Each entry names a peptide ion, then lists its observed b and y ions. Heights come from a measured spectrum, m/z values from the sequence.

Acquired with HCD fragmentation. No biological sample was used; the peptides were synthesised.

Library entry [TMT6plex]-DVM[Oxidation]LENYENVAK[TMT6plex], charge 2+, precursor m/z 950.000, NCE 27
• 345.1971 999 <b1>
• 376.2757 999 <y1>
• 444.2656 500 <b2>
• 447.3128 999 <y2>
• 660.4242 500 <y4>

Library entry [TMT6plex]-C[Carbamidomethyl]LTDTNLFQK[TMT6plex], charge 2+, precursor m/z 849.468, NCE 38
• 376.2757 809 <y1>
• 390.2009 999 <b1>
• 503.2849 360 <b2>
• 504.3343 480 <y2>
• 604.3326 210 <b3>
• 651.4027 450 <y3>
• 719.3596 769 <b4>
• 764.4868 170 <y4>
• 820.4072 160 <b5>
• 878.5297 120 <y5>
• 934.4501 430 <b6>
• 979.5774 270 <y6>
• 1047.5342 220 <b7>
• 1094.6044 100 <y7>
• 1194.6027 120 <b8>
• 1195.6520 160 <y8>
• 1308.7361 70 <y9>
• 1322.6613 70 <b9>

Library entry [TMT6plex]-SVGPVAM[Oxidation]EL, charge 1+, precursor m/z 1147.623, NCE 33
• 317.2022 559 <b1>
• 408.1799 80 <y3>
• 416.2707 839 <b2>
• 473.2921 639 <b3>
• 479.2170 60 <y4>
• 570.3448 130 <b4>
• 669.4133 919 <b5>
• 675.3382 130 <y6>
• 732.3597 150 <y7>
• 740.4504 999 <b6>
• 831.4280 40 <y8>
• 887.4858 170 <b7>
• 1016.5284 190 <b8>

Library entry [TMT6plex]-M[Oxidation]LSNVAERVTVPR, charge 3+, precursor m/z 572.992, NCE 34
• 175.1190 660 <y1>
• 272.1717 446 <y2>
• 286.1818 107 <y5 2+>
• 364.2323 999 <y6 2+>
• 371.2401 143 <y3>
• 377.2056 125 <b1>
• 428.7536 125 <y7 2+>
• 464.2722 89 <y8 2+>
• 472.2878 553 <y4>
• 490.2897 178 <b2>
• 513.8063 125 <y9 2+>
• 570.8278 696 <y10 2+>
• 571.3562 820 <y5>
• 577.3217 89 <b3>
• 614.3439 518 <y11 2+>
• 670.8859 731 <y12 2+>
• 673.8686 285 <b10 2+>
• 723.4028 500 <b11 2+>
• 771.9292 125 <b12 2+>
• 790.4330 107 <b5>
• 861.4702 89 <b6>
• 927.5370 89 <y8>
• 990.5128 89 <b7>

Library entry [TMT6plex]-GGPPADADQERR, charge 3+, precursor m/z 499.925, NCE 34
• 166.1137 421 <y2 2+>
• 175.1190 263 <y1>
• 294.6642 579 <y4 2+>
• 344.2131 315 <b2>
• 387.6963 999 <y6 2+>
• 441.2659 105 <b3>
• 445.2097 53 <y7 2+>
• 609.3558 53 <b5>
• 662.3282 158 <b11 2+>
• 724.3827 526 <b6>
• 910.4468 158 <b8>
• 1167.5480 53 <b10>

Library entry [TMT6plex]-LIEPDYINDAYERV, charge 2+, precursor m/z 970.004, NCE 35
• 274.1874 210 <y2>
• 343.2543 999 <b1>
• 403.2299 30 <y3>
• 456.3383 549 <b2>
• 566.2933 40 <y4>
• 585.3809 729 <b3>
• 637.3304 719 <y5>
• 682.4337 10 <b4>
• 752.3574 40 <y6>
• 797.4606 330 <b5>
• 866.4003 40 <y7>
• 911.4647 40 <b13 2+>
• 960.5240 180 <b6>
• 979.4843 30 <y8>
• 1073.6080 60 <b7>
• 1142.5476 300 <y9>
• 1187.6510 20 <b8>
• 1257.5746 30 <y10>
• 1302.6779 110 <b9>
• 1354.6273 320 <y11>
• 1373.7150 30 <b10>
• 1483.6699 80 <y12>
• 1596.7540 100 <y13>
• 1665.8209 10 <b12>

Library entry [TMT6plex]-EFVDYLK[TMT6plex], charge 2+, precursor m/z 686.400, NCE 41
• 359.2128 779 <b1>
• 376.2757 609 <y1>
• 489.3598 250 <y2>
• 506.2812 539 <b2>
• 605.3496 210 <b3>
• 652.4232 519 <y3>
• 720.3766 999 <b4>
• 767.4501 210 <y4>
• 866.5185 90 <y5>
• 883.4399 240 <b5>
• 996.5240 100 <b6>
• 1013.5869 110 <y6>

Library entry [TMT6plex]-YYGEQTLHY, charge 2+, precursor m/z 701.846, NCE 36
• 182.0812 10 <y1>
• 319.1401 789 <y2>
• 393.2336 310 <b1>
• 432.2242 40 <y3>
• 533.2719 20 <y4>
• 556.2969 310 <b2>
• 611.3087 20 <b8 2+>
• 613.3184 350 <b3>
• 661.3304 10 <y5>
• 742.3609 899 <b4>
• 847.3945 10 <y7>
• 870.4195 999 <b5>
• 971.4672 989 <b6>
• 1010.4578 20 <y8>
• 1084.5513 310 <b7>

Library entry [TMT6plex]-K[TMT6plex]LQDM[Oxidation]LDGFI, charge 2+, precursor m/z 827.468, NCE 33
• 132.1019 13 <y1>
• 279.1703 65 <y2>
• 545.8202 221 <b5 2+>
• 587.4281 117 <b1>
• 602.3622 169 <b6 2+>
• 659.8757 999 <b7 2+>
• 688.3864 506 <b8 2+>
• 700.5121 52 <b2>
• 711.3382 13 <y6>
• 761.9207 467 <b9 2+>
• 828.5707 52 <b3>
• 943.5977 91 <b4>
• 1090.6331 13 <b5>
• 1375.7655 13 <b8>

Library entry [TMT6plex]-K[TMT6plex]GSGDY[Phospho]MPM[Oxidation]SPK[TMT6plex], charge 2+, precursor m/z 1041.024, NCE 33
• 376.2757 150 <y1>
• 473.3285 999 <y2>
• 560.3605 360 <y3>
• 573.7834 10 <b6 2+>
• 587.4281 350 <b1>
• 639.3037 30 <b7 2+>
• 644.4496 90 <b2>
• 687.8301 10 <b8 2+>
• 707.3959 10 <y4>
• 731.4816 80 <b3>
• 761.3478 10 <b9 2+>
• 788.5031 40 <b4>
• 804.4487 210 <y5>
• 804.8638 20 <b10 2+>
• 903.5300 410 <b5>
• 935.4892 30 <y6>
• 1146.5597 30 <b6>
• 1178.5188 80 <y7>
• 1277.6001 120 <b7>
• 1350.5673 10 <y9>
• 1494.6207 20 <y11>
• 1521.6884 20 <b9>
• 1608.7203 10 <b10>

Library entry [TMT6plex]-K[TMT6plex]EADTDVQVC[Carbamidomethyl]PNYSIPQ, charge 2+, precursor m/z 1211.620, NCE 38
• 147.0764 200 <y1>
• 244.1292 779 <y2>
• 357.2133 30 <y3>
• 587.4281 130 <b1>
• 673.3718 999 <b8 2+>
• 716.4707 80 <b2>
• 722.9060 400 <b9 2+>
• 787.5078 50 <b3>
• 802.9213 220 <b10 2+>
• 902.5347 280 <b4>
• 908.4692 30 <b12 2+>
• 990.0009 30 <b13 2+>
• 1003.5825 40 <b5>
• 1118.6094 490 <b6>
• 1217.6777 190 <b7>
• 1345.7363 330 <b8>
• 1444.8048 150 <b9>
• 1604.8354 50 <b10>

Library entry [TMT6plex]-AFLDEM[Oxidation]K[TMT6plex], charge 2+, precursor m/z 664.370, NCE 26
• 301.2073 527 <b1>
• 376.2757 194 <y1>
• 448.2757 361 <b2>
• 523.3112 111 <y2>
• 561.3598 305 <b3>
• 652.3537 472 <y3>
• 676.3867 999 <b4>
• 767.3807 222 <y4>
• 805.4293 278 <b5>
• 880.4647 166 <y5>
• 952.4647 55 <b6>
• 1027.5332 278 <y6>

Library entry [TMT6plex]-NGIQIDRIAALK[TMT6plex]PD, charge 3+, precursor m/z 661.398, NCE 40
• 231.0975 689 <y2>
• 344.2131 310 <b1>
• 401.2346 320 <b2>
• 513.7983 519 <b7 2+>
• 514.3187 729 <b3>
• 556.8531 999 <y8 2+>
• 570.3403 80 <b8 2+>
• 588.3555 230 <y3>
• 605.8589 140 <b9 2+>
• 641.3774 260 <b10 2+>
• 642.3773 929 <b4>
• 697.9195 180 <b11 2+>
• 701.4395 130 <y4>
• 734.9379 90 <y11 2+>
• 755.4613 170 <b5>
• 772.4766 300 <y5>
• 819.9907 170 <y13 2+>
• 843.5137 290 <y6>
• 870.4882 500 <b6>
• 956.5978 200 <y7>
• 1210.7106 80 <b9>
• 1394.8317 80 <b11>

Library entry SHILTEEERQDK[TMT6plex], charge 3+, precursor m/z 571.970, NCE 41
• 225.0982 999 <b2>
• 338.1823 200 <b3>
• 376.2757 170 <y1>
• 388.2348 80 <y4 2+>
• 451.2664 10 <b4>
• 452.7561 120 <y5 2+>
• 491.3027 70 <y2>
• 517.2774 60 <y6 2+>
• 581.7987 40 <y7 2+>
• 619.3613 90 <y3>
• 632.3226 170 <y8 2+>
• 688.8646 410 <y9 2+>
• 745.4066 320 <y10 2+>
• 1223.6014 10 <b10>
• 1263.6378 20 <y8>